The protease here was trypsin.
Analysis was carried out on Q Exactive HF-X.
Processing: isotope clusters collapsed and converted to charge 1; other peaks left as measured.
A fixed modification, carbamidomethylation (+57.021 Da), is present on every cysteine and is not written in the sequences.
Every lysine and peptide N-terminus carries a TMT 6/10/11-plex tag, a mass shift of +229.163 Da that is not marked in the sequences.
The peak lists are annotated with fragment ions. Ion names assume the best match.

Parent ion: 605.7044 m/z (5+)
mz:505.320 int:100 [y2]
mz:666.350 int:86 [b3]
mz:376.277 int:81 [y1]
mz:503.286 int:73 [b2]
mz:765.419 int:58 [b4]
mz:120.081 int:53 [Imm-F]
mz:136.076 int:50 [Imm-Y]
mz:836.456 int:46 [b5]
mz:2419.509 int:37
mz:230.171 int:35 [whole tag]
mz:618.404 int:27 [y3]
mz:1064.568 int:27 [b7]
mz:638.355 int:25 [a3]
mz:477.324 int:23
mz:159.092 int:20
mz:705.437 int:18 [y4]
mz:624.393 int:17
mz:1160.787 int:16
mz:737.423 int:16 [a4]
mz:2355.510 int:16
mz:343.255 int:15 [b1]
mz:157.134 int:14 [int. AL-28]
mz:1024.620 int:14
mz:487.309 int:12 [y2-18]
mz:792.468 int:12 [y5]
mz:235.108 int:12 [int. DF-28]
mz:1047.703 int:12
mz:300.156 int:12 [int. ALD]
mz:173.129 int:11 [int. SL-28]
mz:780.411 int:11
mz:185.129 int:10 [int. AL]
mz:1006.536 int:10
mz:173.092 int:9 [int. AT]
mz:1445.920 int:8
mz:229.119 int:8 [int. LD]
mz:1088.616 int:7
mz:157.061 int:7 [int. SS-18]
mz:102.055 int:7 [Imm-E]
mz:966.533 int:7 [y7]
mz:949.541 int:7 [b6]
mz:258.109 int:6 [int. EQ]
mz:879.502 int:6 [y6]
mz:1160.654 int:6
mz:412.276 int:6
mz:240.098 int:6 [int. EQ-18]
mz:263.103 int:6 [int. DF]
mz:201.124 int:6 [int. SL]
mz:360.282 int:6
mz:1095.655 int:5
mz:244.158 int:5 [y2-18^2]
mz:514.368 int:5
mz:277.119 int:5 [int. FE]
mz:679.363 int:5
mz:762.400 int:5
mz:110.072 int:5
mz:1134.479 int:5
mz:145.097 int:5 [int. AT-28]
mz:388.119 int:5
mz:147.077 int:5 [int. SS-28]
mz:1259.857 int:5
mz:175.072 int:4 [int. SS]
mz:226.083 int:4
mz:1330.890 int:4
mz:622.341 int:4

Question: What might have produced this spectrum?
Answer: LCYVALDFEQEM[Oxidation]ATAASSSSLEK
Match probability: 0.99